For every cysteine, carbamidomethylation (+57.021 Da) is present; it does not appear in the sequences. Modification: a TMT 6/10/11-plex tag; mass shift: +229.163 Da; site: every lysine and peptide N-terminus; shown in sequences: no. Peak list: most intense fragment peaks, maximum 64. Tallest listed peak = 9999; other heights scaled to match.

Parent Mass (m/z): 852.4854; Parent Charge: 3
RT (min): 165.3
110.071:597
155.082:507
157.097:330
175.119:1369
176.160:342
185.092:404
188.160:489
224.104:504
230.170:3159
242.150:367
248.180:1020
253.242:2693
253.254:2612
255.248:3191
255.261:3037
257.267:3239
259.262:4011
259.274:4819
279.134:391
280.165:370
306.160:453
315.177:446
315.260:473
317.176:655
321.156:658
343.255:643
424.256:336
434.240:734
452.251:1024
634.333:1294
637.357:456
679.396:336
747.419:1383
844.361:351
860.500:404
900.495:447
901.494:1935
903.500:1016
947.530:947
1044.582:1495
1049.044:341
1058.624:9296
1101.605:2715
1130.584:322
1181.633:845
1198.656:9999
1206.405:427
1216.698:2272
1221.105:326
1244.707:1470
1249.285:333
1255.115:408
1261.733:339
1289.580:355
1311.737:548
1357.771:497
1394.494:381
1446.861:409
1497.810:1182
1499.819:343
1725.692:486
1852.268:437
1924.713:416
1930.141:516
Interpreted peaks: y1 +R 175.119 | y2 +M 306.160 | y5 +SLQ 634.333 | y6 +I 747.419 | y7 +L 860.500 | y8 +S 947.530 | y9 +P 1044.582 | y10 +G 1101.605 | y11 +P 1198.656 | y12 +L 1311.737 | y13 +W 1497.810 | b1 +L 343.255 | b5 1058.624 | b6 +W 1244.707 | b7 +L 1357.771 | b7++ 679.396 | y11-NH3 1181.633 | a1 315.260 | a6 1216.698 | int PG 155.082 | int PS-CO 157.097 | int PS 185.092 | int LQ 242.150 | int PGPSL 452.251 | intact tag 230.170
Sequences that fit:
1. LNKEDWLPGPSLISLQMR, very strong
Modified residues: only the fixed ones; Formula: C110[13C]8H193N27[15N]2O31S; Matched intensity: 52%; Bonds covered: 12 of 17; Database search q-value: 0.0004; Protein's organism: Mytilus galloprovincialis

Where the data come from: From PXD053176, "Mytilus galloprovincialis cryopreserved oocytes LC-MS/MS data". Species: Mytilus galloprovincialis. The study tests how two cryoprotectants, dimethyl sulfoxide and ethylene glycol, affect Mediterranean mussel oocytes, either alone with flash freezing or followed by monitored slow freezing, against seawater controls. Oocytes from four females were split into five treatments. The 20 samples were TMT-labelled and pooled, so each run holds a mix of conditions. Conditions of this sample: material: oocytes; multiplexed conditions: seawater control, DMSO 1.5 M, ethylene glycol 1.5 M, each cryoprotectant with flash freezing or monitored slow freezing; fraction: 8. Peptides were generated by digestion with trypsin. Measured on LTQ Orbitrap Elite.